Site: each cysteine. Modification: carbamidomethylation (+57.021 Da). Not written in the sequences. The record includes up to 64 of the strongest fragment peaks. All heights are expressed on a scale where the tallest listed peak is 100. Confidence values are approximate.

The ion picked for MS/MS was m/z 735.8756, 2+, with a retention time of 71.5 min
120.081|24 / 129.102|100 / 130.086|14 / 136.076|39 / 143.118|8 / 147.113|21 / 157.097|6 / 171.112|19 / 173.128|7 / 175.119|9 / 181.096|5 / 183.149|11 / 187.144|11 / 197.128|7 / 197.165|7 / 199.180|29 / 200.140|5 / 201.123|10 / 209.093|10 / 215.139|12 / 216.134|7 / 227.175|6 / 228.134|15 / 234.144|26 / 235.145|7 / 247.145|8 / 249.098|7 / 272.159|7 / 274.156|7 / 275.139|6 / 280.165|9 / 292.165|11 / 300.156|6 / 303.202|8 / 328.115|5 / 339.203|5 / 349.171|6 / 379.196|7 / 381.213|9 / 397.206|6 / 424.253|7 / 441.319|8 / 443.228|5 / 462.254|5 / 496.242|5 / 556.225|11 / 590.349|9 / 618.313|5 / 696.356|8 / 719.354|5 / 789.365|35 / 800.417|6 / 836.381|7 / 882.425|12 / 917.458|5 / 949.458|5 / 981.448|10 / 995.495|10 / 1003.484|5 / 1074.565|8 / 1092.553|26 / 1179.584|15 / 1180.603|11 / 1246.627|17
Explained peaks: 147.113 y1, 234.144 y2, 381.213 y3, 496.242 y4, 696.356 y6, 882.425 y8, 995.495 y9, 1092.553 y10, 1179.584 y11, 292.165 b2, 379.196 b3, 129.102 y1-H2O, 130.086 y1-NH3, 216.134 y2-H2O, 274.156 b2-H2O, 275.139 b2-NH3, 300.156 IGE internal, 397.206 PIGE internal, 120.081 Imm-F, 136.076 Imm-Y
Best candidate: KYSPIGELSDFSK 99%
Formula: C67H103N15O22 | Monoisotopic mass: 1469.7402 Da | Mass error: -2.4 ppm | Bond coverage: 9 of 12 | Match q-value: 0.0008 | Measured neutral mass: 1469.737 Da | Order not shown by the fragments: K1-Y2, G6-E7, L8-S9
Likely co-fragmented peptide: EPVYDFTAEDGVK [z=2] - 303.202 y3, 618.313 y6, 719.354 y7, 981.448 y9

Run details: Recorded for this sample: organism: Clostridium kluyveri-dominated enrichment culture; material: cell pellet; medium: mineral medium. Enzyme used for proteolysis: trypsin. Spectra were recorded on Q Exactive using HCD fragmentation.